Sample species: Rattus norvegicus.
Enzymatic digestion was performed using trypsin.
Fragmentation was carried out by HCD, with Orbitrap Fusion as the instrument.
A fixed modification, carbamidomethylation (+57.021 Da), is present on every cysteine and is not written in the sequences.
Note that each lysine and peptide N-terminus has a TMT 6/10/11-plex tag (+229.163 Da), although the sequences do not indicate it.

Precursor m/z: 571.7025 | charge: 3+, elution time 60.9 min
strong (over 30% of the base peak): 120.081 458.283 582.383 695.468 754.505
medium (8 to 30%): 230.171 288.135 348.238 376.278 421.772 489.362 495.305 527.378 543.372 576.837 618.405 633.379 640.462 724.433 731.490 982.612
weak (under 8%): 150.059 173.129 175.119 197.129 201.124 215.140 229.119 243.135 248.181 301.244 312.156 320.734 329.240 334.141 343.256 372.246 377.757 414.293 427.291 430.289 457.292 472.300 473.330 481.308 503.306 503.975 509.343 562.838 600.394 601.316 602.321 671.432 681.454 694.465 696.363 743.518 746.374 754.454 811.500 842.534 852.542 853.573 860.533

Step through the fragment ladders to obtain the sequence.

Given a precursor m/z of 571.7025 and a charge of 3+, the neutral mass equals 1712.086 Da.

y series, reading in from the C-terminus, initial value water plus a proton (19.018):
y1 376.278: +357.260 = K(+229.16)
y2 489.362: +113.084 = L/I
y3 618.405: +129.043 = E
y4 731.490: +113.085 = L/I
y5 860.533: +129.043 = E
The gap from the last y ion to the whole peptide (MH+) is 852.56, which corresponds to a stretch that the mass alone does not identify

b series, reading in from the N-terminus, initial value a proton (1.007):
b1 343.256: +342.249 = L/I with the terminal +229.16
b2 414.293: +71.037 = A
b3 527.378: +113.085 = L/I
b4 640.462: +113.084 = L/I
b5 754.505: +114.043 = N
b6 853.573: +99.068 = V
b7 982.612: +129.039 = E

The match is IALLNVELELK (calculated mass 1712.085 Da). Telling L from I takes more than these masses.

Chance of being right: 0.99
Identified fragments:
intact tag 230.171
b1 343.256
y1 376.278
b2 414.293
y2 489.362
b3 527.378
y3-H2O 600.394
y3 618.405
b4 640.462
y4 731.490
b5 754.505
b6 853.573
y5 860.533
b7 982.612